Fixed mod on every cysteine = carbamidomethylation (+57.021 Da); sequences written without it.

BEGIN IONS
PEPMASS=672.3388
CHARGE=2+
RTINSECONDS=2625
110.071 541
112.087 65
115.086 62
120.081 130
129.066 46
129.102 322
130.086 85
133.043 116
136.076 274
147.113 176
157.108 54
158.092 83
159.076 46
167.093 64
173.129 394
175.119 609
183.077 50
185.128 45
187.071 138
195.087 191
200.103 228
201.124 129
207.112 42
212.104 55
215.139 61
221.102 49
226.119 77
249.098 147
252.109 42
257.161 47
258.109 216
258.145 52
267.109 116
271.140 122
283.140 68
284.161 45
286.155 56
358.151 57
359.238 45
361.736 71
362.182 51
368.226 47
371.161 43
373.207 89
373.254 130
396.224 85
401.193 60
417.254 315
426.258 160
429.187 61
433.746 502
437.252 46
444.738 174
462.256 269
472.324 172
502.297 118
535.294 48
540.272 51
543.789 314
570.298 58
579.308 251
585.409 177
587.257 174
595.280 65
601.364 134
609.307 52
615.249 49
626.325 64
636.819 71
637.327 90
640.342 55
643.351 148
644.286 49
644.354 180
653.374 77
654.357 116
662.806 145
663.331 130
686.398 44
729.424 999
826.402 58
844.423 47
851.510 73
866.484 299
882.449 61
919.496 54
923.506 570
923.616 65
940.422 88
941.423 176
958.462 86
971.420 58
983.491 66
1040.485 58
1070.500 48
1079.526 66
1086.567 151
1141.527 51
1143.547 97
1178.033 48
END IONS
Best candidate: ADAYGHGAVEVVR (0.99)
Calculated monoisotopic mass: 1342.6630 Da; Precursor error: +0.1 ppm; Cleavages seen: 11 of 12; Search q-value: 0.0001; Species: Dehalobacter restrictus; Precursor neutral mass: 1342.663 Da
Ion assignments: Imm-H = 110.071 | Imm-R-NH3 = 112.087 | int GA = 129.066 | Imm-Y = 136.076 | y1-H2O = 157.108 | y1-NH3 = 158.092 | a2 = 159.076 | int GH-CO = 167.093 | y1 = 175.119 | b2 = 187.071 | int GH = 195.087 | int GHG = 252.109 | y2-NH3 = 257.161 | b3 = 258.109 | int YGH = 358.151 | y3 = 373.254 | int AYGH = 429.187 | y8²⁺ = 433.746 | y9²⁺ = 462.256 | y4 = 502.297 | y10²⁺ = 543.789 | y11-H2O²⁺ = 570.298 | y11²⁺ = 579.308 | a6 = 587.257 | y5 = 601.364 | b6 = 615.249 | y12²⁺ = 636.819 | prec-H2O²⁺ = 663.331 | y7 = 729.424 | y8 = 866.484 | y9 = 923.506 | b10 = 971.420 | b11 = 1070.500 | y10 = 1086.567

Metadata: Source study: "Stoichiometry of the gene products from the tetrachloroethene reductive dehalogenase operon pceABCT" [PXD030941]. The biological material was derived from Dehalobacter restrictus. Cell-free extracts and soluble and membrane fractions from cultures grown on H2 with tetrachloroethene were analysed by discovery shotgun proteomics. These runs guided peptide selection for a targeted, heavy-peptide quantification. Cleaved with trypsin. Acquisition details: instrument Orbitrap Exploris 480, fragmentation HCD.